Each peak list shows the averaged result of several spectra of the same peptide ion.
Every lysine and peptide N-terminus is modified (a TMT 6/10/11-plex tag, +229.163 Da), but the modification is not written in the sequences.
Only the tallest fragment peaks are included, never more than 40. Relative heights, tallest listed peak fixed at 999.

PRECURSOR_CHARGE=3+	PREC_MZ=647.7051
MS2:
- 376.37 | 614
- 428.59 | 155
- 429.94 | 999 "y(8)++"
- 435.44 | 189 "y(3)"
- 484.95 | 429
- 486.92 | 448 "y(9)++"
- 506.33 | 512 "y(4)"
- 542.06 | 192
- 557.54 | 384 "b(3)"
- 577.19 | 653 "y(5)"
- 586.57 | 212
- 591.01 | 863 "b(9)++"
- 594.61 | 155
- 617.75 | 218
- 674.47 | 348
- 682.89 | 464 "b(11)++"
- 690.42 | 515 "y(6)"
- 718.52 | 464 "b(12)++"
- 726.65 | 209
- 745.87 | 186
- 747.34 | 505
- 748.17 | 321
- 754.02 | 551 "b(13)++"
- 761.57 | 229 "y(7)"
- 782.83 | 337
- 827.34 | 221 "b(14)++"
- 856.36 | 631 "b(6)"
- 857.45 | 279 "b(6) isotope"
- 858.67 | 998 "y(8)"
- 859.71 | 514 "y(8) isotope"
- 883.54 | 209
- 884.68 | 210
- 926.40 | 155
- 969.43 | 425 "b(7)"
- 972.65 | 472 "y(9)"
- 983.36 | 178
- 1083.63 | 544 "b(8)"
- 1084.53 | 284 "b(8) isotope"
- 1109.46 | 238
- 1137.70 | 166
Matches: {"LDVPSDINPALAAFLR": "99%"}
Modified residues: only the fixed ones; Molecular formula: C86[13C]4H146N21[15N]O25; Share of listed intensity explained: 68%; From protein: Peroxidase 2 (PER2, Q9FEQ8); Residues: 220-235; Protein's organism: Zea mays

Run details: Organism: Zea mays. How were the ions fragmented? By CID. The fragment scans are low resolution (about ±0.5 m/z).